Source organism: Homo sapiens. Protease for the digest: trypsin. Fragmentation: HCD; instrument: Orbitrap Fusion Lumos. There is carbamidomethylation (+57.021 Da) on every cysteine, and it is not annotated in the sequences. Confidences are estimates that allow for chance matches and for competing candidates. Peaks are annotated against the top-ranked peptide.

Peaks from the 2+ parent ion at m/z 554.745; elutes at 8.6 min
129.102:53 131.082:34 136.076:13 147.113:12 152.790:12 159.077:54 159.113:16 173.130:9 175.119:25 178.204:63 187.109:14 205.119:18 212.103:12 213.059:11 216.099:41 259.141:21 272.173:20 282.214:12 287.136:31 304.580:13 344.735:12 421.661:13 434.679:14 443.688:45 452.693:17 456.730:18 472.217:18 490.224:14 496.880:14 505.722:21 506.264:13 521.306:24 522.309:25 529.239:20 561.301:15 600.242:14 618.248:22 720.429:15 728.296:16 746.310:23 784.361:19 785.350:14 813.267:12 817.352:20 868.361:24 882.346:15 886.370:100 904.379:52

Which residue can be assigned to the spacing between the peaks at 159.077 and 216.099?
A residue mass of 57.021, that of glycine (G), matches the observed gap of 57.022.

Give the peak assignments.
y2 = 205.12 | b2 = 159.08 | b3 = 216.10 | b4 = 287.14 | b6 = 472.22 | b7 = 529.24 | b10 = 817.35 | b11 = 904.38 | y2-H2O = 187.11 | b11-H2O = 886.37 | a2 = 131.08 | a4 = 259.14

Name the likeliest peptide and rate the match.
SAGAGQGSSNSVS 0.99

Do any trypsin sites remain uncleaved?
There are none.

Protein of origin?
Histone-lysine N-methyltransferase SETD5 (SETD5, Q9C0A6), residues 1096 to 1108.

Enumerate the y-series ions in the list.
y2.

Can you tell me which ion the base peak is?
At m/z 886.370: b11-H2O, corresponding to the first 11 residues (SAGAGQGSSNS), charge 1+ after loss of water.